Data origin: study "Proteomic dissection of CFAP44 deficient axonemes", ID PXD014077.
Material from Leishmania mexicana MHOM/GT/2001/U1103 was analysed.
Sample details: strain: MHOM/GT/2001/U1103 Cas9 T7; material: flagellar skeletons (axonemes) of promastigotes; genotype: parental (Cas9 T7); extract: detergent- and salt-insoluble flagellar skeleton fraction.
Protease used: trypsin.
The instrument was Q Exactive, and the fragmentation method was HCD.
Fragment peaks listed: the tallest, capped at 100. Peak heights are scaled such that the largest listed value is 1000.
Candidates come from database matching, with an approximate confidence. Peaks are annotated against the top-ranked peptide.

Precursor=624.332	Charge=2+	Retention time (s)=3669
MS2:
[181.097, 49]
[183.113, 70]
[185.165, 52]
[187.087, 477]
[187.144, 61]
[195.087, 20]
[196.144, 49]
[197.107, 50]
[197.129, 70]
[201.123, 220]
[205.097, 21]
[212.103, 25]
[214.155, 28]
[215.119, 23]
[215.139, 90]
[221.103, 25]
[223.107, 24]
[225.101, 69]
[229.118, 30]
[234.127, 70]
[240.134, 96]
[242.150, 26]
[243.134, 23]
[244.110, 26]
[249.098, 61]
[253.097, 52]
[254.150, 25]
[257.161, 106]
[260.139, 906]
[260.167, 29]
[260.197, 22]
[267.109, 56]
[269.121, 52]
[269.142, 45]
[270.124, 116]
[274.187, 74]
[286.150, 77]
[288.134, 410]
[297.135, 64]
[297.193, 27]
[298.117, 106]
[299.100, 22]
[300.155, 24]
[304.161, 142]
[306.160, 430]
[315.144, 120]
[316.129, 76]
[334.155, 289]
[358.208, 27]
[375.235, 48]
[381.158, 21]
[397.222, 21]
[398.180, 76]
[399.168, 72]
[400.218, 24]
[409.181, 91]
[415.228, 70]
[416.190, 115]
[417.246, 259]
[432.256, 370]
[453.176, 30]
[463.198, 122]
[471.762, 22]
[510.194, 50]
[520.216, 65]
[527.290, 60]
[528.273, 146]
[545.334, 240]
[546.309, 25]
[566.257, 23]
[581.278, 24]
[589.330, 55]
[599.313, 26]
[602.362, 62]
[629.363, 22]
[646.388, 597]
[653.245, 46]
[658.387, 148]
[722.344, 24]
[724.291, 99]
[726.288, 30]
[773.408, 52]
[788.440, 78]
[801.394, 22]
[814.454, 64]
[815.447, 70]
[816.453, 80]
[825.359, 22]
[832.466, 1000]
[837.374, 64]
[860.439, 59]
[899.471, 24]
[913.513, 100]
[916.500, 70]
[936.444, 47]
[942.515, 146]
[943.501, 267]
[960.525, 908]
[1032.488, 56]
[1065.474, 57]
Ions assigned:
274.187,y2
375.235,y3
432.256,y4
545.334,y5
646.388,y6
832.466,y7
960.525,y8
288.134,b2
416.190,b3
257.161,y2-NH3
358.208,y3-NH3
415.228,y4-NH3
629.363,y6-NH3
814.454,y7-H2O
815.447,y7-NH3
942.515,y8-H2O
943.501,y8-NH3
471.762,y8-H2O++
270.124,b2-H2O
398.180,b3-H2O
399.168,b3-NH3
260.139,a2
183.113,int(TV-H2O)
187.144,int(TL-CO)
197.129,int(TL-H2O)
201.123,int(TV)
215.139,int(TL)
315.144,int(WQ)
Rank 1: TWQWTLGTVR
P(correct): 0.99
PTMs: none
Chemical formula: C58H86N16O15
Theoretical neutral mass: 1246.6459 Da
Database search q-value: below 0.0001
From protein: Flagellar attachment zone protein (LMXM_33_0690, E9B4N8)
Protein positions: 30-39
Protein's organism: Leishmania mexicana
Order not fixed by the main ion series: T1-W2, V9-R10